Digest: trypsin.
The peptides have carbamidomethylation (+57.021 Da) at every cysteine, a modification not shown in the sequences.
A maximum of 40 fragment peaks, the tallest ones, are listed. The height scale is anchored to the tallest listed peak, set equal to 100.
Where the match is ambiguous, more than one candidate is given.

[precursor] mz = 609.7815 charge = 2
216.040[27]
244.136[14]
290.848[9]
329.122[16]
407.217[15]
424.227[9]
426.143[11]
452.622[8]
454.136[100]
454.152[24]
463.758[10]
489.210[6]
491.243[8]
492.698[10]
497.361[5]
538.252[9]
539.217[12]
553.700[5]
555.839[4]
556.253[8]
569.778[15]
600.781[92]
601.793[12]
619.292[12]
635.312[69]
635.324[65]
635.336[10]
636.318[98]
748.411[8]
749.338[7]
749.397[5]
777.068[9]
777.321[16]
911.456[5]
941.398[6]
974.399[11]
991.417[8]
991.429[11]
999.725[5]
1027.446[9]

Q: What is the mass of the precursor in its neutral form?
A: Neutral mass = 2 × (m/z − 1.00728) = 1217.548 Da.

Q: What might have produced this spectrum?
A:
- QVY(+79.97)IPNYNK | near certain

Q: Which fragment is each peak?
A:
- 216.04: immonium Y(ph)
- 424.23: y3
- 454.14: b3-NH3
- 489.21: internal-PNYN
- 538.25: y4
- 600.78: parent-H2O++
- 635.31: y5
- 748.41: y6
- 777.32: b6-H2O
- 941.40: b7-NH3
- 974.40: y7-NH3
- 991.43: y7

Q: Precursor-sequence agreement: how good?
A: m/z calculated: 609.7814. Resulting error: +0.2 ppm.